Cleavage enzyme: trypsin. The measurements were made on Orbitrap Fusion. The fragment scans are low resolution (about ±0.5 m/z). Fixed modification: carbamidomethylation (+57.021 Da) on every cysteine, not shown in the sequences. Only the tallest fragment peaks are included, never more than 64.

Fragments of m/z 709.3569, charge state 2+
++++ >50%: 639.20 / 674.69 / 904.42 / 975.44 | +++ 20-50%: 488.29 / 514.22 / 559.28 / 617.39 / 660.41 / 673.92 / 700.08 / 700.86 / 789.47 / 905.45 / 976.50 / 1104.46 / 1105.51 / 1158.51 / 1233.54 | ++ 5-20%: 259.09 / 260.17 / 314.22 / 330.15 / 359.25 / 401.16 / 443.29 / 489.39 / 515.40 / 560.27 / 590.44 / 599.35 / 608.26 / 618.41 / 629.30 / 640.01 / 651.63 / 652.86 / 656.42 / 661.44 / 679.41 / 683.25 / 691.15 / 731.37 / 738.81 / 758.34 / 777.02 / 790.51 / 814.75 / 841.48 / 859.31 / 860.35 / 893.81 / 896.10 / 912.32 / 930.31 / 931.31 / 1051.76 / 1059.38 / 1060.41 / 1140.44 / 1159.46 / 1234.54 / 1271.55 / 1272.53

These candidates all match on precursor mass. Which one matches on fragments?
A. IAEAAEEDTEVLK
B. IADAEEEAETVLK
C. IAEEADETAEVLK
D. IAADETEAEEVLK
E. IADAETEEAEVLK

Answer: C

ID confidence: confident
Fragment annotation: 260.17 -> y2+ | 359.25 -> y3+ | 488.29 -> y4+ | 559.28 -> y5+ | 660.41 -> y6+ | 789.47 -> y7+ | 904.42 -> y8+ | 975.44 -> y9+ | 1104.46 -> y10+ | 1233.54 -> y11+ | 617.39 -> y11++ | 652.86 -> y12++ | 314.22 -> b3+ | 443.29 -> b4+ | 514.22 -> b5+ | 629.30 -> b6+ | 758.34 -> b7+ | 859.31 -> b8+ | 930.31 -> b9+ | 1059.38 -> b10+ | 1158.51 -> b11+ | 1271.55 -> b12+ | 608.26 -> y11-H2O++ | 912.32 -> b9-H2O+ | 1140.44 -> b11-H2O+ | 700.08 -> parent-H2O++ | 489.39 -> y4+ M+1 | 515.40 -> b5+ M+1 | 560.27 -> y5+ M+1 | 661.44 -> y6+ M+1 | 790.51 -> y7+ M+1 | 905.45 -> y8+ M+1 | 931.31 -> b9+ M+1 | 976.50 -> y9+ M+1 | 1060.41 -> b10+ M+1 | 1105.51 -> y10+ M+1 | 1159.46 -> b11+ M+1 | 1234.54 -> y11+ M+1 | 1272.53 -> b12+ M+1